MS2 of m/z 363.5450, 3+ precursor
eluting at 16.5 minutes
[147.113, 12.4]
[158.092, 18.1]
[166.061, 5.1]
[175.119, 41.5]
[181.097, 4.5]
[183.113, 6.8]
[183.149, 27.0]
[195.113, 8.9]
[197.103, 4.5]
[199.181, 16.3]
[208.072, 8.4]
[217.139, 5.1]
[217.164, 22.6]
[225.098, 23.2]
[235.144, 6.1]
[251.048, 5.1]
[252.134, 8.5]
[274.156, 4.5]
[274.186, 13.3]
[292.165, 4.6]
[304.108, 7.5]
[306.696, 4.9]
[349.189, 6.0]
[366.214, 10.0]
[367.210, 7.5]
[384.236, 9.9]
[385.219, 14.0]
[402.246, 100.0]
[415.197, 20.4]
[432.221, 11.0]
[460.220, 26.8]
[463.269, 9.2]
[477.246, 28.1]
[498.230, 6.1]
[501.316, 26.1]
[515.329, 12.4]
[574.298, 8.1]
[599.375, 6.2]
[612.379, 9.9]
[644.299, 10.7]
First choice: KYGQPIQVR (0.99)
PTMs: none
Formula: C49H81N15O13
Calculated monoisotopic mass: 1087.6138 Da
Error: -0.6 ppm
Matched intensity: 52%
Source protein: Heat shock 70 kDa protein 4L (HSPA4L, A0A3Q1M7L5)
Location: 867-875
Protein's organism: Bos taurus
Order not shown by the fragments: K1-Y2
Ions assigned:
| m/z | ion |
|---|---|
| 158.092 | y1-17 |
| 175.119 | y1 |
| 274.156 | b2-18 |
| 274.186 | y2 |
| 292.165 | b2 |
| 306.696 | y5(2+) |
| 349.189 | b3 |
| 384.236 | y3-18 |
| 385.219 | y3-17 |
| 402.246 | y3 |
| 460.220 | b4-17 |
| 477.246 | b4 |
| 515.329 | y4 |
| 574.298 | b5 |
| 612.379 | y5 |

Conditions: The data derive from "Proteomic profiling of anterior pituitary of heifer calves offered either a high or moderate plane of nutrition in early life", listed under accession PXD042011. Species of origin: Bos taurus. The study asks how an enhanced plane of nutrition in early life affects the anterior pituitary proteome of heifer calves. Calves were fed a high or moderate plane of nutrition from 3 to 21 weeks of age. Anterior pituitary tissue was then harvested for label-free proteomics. The digesting enzyme was trypsin. Acquisition: HCD on Q Exactive HF.